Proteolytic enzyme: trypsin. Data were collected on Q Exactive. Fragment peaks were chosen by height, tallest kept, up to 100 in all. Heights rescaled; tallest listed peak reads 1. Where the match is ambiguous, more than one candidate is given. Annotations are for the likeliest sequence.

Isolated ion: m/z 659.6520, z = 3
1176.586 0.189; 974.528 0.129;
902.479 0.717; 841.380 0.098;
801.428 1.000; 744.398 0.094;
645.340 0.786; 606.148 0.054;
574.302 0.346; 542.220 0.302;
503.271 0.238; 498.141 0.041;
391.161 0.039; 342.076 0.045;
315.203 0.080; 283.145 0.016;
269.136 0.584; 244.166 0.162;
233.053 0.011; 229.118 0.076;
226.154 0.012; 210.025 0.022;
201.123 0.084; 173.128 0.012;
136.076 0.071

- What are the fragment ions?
  801.428: y9, 645.340: y7, 902.479: y10, 574.302: y6, 244.166: y2, 841.380: b8, 201.123: a2, 315.203: y3, 229.118: b2, 136.076: imm. Y, 226.154: y2-H2O

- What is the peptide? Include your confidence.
  VESASYFGYATGVAAGMAPK (prob. 99%)

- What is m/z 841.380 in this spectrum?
  The signal at m/z 841.380 corresponds to b8, namely the first 8 residues (VESASYFG), charge 1+.